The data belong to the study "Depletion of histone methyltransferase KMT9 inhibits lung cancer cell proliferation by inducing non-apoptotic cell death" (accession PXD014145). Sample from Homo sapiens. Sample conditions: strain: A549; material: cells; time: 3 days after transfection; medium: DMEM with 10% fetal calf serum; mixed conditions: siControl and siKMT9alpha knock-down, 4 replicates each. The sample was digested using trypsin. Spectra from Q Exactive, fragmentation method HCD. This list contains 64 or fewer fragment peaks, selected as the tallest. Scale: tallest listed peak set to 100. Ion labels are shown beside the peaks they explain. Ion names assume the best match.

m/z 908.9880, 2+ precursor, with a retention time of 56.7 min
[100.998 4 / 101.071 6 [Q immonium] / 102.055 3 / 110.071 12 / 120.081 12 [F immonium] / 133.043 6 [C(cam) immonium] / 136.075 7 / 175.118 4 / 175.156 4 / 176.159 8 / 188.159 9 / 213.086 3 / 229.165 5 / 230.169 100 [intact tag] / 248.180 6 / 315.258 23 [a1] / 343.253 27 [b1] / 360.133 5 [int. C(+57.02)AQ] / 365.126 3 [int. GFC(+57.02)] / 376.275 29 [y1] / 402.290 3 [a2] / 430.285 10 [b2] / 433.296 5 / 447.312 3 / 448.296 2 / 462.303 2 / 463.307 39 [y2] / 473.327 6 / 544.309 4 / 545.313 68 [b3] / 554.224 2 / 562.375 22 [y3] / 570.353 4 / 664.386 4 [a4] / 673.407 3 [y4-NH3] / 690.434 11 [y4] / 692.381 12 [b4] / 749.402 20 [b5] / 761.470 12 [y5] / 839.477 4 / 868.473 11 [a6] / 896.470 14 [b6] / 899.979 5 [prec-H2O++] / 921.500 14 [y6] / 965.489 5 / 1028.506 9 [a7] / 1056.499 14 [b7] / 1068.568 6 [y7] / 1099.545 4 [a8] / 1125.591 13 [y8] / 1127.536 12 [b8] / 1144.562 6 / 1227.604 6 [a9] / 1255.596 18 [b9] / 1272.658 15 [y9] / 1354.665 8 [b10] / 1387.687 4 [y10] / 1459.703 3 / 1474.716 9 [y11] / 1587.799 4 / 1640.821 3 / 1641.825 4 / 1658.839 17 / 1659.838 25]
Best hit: (+229.16)-LSDFGFC(+57.02)AQVSK(+229.16) (99%)
Calculated monoisotopic mass: 1815.9595 Da
Matched intensity: 78%
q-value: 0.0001